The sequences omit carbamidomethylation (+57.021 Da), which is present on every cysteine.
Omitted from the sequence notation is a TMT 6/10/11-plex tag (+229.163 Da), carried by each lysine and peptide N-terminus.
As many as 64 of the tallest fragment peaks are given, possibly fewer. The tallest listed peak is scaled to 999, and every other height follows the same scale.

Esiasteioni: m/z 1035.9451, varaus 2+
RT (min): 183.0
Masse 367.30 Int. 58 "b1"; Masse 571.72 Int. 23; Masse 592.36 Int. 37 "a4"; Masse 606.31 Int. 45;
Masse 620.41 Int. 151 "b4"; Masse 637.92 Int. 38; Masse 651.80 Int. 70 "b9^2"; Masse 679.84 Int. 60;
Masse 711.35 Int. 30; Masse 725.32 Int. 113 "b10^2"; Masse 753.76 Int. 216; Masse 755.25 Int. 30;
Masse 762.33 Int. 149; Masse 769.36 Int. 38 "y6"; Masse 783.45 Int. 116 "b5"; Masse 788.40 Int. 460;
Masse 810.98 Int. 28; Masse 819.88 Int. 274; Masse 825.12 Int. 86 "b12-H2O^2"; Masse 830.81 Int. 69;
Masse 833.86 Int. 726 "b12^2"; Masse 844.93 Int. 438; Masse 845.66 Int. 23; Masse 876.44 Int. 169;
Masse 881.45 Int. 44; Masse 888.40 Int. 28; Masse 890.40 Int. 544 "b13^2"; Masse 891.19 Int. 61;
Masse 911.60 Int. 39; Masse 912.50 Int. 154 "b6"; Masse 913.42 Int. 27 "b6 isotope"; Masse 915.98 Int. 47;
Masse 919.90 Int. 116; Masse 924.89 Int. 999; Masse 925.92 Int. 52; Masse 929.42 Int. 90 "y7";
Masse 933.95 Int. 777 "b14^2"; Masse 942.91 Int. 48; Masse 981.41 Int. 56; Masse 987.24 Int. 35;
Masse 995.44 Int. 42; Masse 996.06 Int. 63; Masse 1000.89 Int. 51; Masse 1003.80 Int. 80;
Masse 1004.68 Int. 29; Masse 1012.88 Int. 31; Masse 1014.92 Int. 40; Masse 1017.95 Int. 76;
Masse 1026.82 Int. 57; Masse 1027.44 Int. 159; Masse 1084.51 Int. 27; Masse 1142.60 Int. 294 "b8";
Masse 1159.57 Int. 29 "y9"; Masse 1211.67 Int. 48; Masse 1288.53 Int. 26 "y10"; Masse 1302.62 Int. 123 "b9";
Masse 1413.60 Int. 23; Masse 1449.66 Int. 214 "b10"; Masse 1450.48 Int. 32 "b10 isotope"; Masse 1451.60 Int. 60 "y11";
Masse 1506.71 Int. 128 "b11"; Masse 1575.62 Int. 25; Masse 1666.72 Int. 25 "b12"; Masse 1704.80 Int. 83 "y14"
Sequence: HGPVYEDDCFGCLSW
Probability correct: 0.99
Modified residues: only the fixed ones
Calculated mass: 2069.8814 Da
Matched intensity: 48%
Protein's organism: Rattus norvegicus
Observed mass: 2069.876 Da
Peptide ends: one end was not made by the enzyme
Stretches of unproven order: G2-V4

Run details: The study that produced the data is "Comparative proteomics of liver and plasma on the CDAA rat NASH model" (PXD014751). The biological material was derived from Rattus norvegicus. Experimental condition: strain: Han Wistar (RjHan:WI); time: 12 weeks on diet; diet: CDAA and CSAA animals mixed in one TMT plex. Peptides were produced with trypsin as the protease. Fragment spectra were generated by CID and measured on Orbitrap Fusion Lumos. Expect fragment mass errors of up to 0.5 m/z.